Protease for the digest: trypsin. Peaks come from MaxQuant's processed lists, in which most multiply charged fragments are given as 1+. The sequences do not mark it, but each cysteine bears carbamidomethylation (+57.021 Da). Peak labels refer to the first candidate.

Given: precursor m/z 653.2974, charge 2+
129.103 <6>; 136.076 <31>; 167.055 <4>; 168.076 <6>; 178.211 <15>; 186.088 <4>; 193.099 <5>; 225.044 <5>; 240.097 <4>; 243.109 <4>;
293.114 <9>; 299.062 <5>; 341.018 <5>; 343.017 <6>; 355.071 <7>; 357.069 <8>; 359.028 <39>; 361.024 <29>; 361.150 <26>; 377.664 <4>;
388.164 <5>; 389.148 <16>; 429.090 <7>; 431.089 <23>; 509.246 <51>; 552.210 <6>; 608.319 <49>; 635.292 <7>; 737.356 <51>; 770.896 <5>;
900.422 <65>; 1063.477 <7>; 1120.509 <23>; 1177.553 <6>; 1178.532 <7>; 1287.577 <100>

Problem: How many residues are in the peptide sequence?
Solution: 12 residues long.

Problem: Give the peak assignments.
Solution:
136.076  imm(Y)
168.076  b2-H2O
186.088  b2
243.109  b3
293.114  internal YE
388.164  b4-H2O
389.148  b4-NH3
509.246  y5
552.210  b5-NH3
608.319  y6
737.356  y7
900.422  y8
1063.477  y9
1120.509  y10

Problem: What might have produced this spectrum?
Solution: QGGYYEVGYGGR - secure, 99%

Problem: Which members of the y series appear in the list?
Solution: y5, y6, y7, y8, y9 and y10.

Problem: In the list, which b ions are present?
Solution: b2 and b3.